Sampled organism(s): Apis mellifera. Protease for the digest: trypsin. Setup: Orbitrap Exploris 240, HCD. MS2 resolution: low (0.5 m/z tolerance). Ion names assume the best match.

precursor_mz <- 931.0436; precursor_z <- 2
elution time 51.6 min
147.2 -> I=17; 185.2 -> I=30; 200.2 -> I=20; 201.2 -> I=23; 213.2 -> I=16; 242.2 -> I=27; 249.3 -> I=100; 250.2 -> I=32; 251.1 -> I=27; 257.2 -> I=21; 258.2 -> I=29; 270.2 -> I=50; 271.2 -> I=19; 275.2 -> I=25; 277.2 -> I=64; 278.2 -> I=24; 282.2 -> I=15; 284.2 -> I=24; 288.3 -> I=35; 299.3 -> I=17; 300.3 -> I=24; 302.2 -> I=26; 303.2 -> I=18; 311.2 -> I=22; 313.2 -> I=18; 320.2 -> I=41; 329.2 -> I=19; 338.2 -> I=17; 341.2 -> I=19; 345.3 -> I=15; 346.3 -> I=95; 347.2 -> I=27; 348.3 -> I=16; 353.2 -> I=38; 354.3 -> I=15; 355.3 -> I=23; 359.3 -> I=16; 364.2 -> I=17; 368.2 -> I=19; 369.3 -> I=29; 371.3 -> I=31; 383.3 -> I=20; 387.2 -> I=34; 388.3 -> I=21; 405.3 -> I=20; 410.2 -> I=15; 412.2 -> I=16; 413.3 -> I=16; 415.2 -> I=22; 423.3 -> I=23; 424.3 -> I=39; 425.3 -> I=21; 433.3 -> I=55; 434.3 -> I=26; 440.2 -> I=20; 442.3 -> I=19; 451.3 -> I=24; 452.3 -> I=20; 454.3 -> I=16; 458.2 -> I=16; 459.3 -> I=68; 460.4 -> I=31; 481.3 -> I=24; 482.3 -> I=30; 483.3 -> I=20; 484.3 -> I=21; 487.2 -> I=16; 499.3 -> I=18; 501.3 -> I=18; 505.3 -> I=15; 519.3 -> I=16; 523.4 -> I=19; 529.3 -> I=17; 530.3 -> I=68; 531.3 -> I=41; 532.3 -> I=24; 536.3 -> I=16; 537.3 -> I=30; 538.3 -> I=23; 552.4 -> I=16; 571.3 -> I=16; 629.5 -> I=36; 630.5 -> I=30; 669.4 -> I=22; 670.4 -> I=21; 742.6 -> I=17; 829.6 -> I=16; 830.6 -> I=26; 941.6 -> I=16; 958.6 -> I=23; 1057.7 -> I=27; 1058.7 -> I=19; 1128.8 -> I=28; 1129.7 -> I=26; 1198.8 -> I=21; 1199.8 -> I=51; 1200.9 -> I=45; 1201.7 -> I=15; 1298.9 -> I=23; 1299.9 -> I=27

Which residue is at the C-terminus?
K, that is, lysine.

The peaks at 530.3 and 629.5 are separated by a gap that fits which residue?
The observed gap, 99.2, agrees with the residue mass of valine (V), 99.1.

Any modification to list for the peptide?
No modification to report.

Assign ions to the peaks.
147.2: y1 +K
275.2: y2 +Q
346.3: y3 +A
459.3: y4 +L
530.3: y5 +A
629.5: y6 +V
742.6: y7 +I
829.6: y8 +S
1198.8: y12
277.2: b2 +IY
364.2: b3 +S
451.3: b4 +S
257.2: y2-H2O
258.2: y2-NH3
329.2: y3-NH3
442.3: y4-NH3
433.3: b4-H2O
249.3: a2
423.3: a4
536.3: a5

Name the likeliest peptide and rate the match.
IYSSLVAAVQSIVALAQK, high, 99%

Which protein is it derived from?
Apolipophorins (LOC408961, A0A7M7SQ18), residues 2732 to 2749.

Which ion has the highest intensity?
What appears at m/z 249.3 is a2, namely the first 2 residues (IY), charge 1+, minus CO.